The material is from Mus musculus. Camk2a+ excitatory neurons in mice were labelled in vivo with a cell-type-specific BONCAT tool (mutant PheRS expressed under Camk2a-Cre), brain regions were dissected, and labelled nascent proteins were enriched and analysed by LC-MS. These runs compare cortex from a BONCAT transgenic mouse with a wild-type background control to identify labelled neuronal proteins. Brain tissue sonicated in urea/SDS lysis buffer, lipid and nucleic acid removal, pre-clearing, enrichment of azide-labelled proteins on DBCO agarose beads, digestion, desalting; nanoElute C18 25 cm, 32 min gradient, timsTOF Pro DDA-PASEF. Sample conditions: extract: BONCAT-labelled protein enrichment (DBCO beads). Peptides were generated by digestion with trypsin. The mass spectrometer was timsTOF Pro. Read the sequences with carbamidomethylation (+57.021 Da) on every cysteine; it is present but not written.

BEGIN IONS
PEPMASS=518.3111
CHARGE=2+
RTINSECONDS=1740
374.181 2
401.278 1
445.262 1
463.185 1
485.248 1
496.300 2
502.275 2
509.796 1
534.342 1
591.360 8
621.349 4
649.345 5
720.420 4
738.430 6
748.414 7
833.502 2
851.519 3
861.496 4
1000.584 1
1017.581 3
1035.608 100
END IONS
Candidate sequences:
1) [Formyl]-RLFGFVLR (probable)
Calculated monoisotopic mass: 1034.6025 Da | Bond coverage: 7 of 7 | Protein: DCC-interacting protein 13-alpha (Appl1, Q8K3H0)
Fragment annotation: 445.262 -> b3, 485.248 -> b4-NH3, 502.275 -> b4, 509.796 -> precursor-NH3(2+), 534.342 -> y4, 591.360 -> y5, 621.349 -> a5, 649.345 -> b5, 720.420 -> a6, 738.430 -> y6, 748.414 -> b6, 833.502 -> a7, 851.519 -> y7, 861.496 -> b7, 1035.608 -> precursor